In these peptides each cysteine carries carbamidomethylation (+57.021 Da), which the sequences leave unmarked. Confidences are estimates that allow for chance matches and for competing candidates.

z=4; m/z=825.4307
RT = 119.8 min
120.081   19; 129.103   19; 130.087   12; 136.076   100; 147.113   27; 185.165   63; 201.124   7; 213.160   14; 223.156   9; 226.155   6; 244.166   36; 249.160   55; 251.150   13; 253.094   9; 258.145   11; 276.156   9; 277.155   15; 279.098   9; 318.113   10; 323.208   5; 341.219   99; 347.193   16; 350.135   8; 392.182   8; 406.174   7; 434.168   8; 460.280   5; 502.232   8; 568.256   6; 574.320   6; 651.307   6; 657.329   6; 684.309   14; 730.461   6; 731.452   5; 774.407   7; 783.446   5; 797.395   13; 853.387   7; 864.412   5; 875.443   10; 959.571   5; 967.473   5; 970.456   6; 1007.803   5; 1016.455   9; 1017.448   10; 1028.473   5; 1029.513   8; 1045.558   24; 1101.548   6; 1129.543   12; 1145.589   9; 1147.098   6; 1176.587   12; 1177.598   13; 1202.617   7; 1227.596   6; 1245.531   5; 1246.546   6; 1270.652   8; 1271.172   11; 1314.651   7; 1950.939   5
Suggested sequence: VLGDNFIHISDMDYIVESSRPILELTPPK - 90%
Chemical formula: C149H236N36O46S
Share of listed intensity explained: 62%
Cleavages seen: 7 of 28
Precursor neutral mass: 3297.694 Da
Residues the ladder does not order: V1-L2, G3-I7, H8-I9, S10-I15, V16-T26
What each peak is: 120.081: immonium F, 129.103: y(1)-H2O, 130.087: y(1)-NH3, 136.076: immonium Y, 147.113: y(1), 185.165: a(2), 201.124: internal IS, 213.160: b(2), 223.156: internal IH-CO, 226.155: y(2)-H2O, 244.166: y(2), 249.160: internal YI-CO, 251.150: internal IH, 277.155: internal YI, 279.098: internal DY, 323.208: y(3)-H2O, 341.219: y(3), 392.182: internal DYI, 434.168: internal GDNF, 783.446: y(14)++, 1029.513: y(27)+++, 1145.589: y(20)++, 1270.652: y(22)++

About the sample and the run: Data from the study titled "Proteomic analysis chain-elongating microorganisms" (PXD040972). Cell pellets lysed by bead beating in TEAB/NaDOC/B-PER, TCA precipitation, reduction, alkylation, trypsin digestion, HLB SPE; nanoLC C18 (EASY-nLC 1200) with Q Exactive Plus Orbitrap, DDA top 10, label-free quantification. The sample: organism: Clostridium kluyveri-dominated enrichment culture; material: cell pellet; medium: mineral medium. Enzyme: trypsin. The fragments were produced by HCD.